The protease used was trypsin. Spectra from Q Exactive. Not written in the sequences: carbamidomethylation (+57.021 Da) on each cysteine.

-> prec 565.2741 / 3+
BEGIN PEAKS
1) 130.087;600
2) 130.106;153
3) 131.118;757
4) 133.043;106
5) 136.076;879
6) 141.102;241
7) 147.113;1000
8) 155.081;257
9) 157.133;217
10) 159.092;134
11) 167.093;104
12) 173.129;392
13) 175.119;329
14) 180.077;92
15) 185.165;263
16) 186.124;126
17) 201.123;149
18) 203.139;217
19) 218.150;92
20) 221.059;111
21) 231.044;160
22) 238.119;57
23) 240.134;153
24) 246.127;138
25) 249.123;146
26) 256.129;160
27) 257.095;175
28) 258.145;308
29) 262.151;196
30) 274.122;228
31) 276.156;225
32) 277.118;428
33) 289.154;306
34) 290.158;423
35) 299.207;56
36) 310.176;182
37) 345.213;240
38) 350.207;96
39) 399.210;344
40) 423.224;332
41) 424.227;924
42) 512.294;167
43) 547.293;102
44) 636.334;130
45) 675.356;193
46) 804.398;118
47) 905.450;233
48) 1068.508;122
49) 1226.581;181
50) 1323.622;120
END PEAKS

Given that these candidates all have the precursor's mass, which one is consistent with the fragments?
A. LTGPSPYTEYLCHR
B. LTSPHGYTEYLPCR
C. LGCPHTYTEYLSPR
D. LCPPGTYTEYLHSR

The answer is D.

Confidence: confident
Assigned peaks:
- 133.043: immonium C(cam)
- 136.076: immonium Y
- 175.119: y1
- 238.119: internal PGT-H2O
- 246.127: a2
- 256.129: internal PGT
- 262.151: y2
- 274.122: b2
- 399.210: y3
- 512.294: y4
- 675.356: y5
- 804.398: y6
- 905.450: y7
- 1068.508: y8
- 1226.581: y10
- 1323.622: y11